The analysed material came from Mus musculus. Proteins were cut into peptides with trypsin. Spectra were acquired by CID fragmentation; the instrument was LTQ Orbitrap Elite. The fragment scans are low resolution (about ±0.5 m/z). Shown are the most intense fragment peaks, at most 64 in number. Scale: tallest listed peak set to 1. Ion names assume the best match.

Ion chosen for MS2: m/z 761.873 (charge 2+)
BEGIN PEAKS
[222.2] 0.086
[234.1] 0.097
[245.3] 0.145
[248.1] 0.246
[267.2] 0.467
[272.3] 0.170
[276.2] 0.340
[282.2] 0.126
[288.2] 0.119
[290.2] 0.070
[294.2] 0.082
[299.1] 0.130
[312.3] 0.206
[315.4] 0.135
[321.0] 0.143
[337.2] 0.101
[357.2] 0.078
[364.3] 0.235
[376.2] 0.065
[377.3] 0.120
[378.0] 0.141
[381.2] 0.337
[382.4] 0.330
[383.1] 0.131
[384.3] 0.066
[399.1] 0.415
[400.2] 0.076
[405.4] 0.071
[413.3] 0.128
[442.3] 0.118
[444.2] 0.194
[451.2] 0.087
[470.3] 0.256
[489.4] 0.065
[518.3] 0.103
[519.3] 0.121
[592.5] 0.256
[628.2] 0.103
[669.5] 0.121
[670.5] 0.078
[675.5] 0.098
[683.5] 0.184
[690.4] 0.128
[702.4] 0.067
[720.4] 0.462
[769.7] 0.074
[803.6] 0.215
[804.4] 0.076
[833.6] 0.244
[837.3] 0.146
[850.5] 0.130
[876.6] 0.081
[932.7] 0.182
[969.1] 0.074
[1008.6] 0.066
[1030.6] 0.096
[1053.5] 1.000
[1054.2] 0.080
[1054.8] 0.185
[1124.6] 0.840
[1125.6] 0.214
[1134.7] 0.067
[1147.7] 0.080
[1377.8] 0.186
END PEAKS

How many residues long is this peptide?
Length: 13 residues.

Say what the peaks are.
276.2	y2
377.3	y3
592.5	y5
720.4	y6
833.6	y7
1053.5	y9
1124.6	y10
399.1	b3
470.3	b4
690.4	b6
803.6	b7
702.4	y6-H2O
245.3	b2-NH3
381.2	b3-H2O
234.1	a2
442.3	a4
400.2	b3 13C
804.4	b7 13C
1125.6	y10 13C

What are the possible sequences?
- NFHAGYLQSQTEK | 99%

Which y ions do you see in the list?
y2, y3, y5, y6, y7, y9 and y10.

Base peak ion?
The peak at m/z 1053.5 is y9: the last 9 residues (GYLQSQTEK), charge 1+.